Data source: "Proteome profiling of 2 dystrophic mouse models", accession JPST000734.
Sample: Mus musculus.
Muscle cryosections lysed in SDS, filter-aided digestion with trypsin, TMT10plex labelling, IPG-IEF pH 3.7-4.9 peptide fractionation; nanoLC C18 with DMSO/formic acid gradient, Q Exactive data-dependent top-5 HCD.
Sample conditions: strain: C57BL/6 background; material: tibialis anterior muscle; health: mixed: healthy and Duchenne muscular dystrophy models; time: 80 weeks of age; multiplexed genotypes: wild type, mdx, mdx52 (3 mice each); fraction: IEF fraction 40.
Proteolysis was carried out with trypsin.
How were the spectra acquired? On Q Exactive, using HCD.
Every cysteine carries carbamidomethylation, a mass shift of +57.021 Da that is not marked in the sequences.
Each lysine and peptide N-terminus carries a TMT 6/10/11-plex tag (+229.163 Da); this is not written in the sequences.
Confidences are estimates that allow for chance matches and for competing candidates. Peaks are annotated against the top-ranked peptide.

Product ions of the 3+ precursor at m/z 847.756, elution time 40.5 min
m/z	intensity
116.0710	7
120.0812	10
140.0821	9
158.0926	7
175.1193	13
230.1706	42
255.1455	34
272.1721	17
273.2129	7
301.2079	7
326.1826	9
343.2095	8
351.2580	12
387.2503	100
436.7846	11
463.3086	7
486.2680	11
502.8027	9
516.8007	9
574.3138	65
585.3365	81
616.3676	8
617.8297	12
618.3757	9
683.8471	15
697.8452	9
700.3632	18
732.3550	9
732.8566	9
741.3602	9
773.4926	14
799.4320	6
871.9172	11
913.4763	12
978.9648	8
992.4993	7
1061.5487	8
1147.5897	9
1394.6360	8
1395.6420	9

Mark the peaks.
120.0812 → imm F
158.0926 → y(1)-NH3
175.1193 → y(1)
230.1706 → cleaved tag
255.1455 → y(2)-NH3
272.1721 → y(2)
273.2129 → a(1)
301.2079 → b(1)
326.1826 → y(3)-NH3
343.2095 → y(3)
387.2503 → b(3)²⁺
436.7846 → b(4)²⁺
486.2680 → y(4)
516.8007 → b(5)²⁺
574.3138 → b(6)²⁺
585.3365 → y(5)
617.8297 → b(7)²⁺
697.8452 → b(8)²⁺
700.3632 → y(6)
732.3550 → b(9)-H2O²⁺
732.8566 → b(9)-H2O²⁺ 13C
741.3602 → b(9)²⁺
773.4926 → b(3)
799.4320 → y(7)
871.9172 → b(11)²⁺
913.4763 → y(8)
978.9648 → b(13)²⁺
1394.6360 → y(12)
1395.6420 → y(12) 13C

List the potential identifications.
{"AKDVCDSCSFNVDVE(me)APR": "very likely"}

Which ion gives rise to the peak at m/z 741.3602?
At m/z 741.3602 the ion is b(9)²⁺, which denotes the first 9 residues (AKDVCDSCS), charge 2+.

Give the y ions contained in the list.
y1, y2, y3, y4, y5, y6, y7, y8 and y12.

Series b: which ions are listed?
b1, b3, b4, b5, b6, b7, b8, b9, b11 and b13.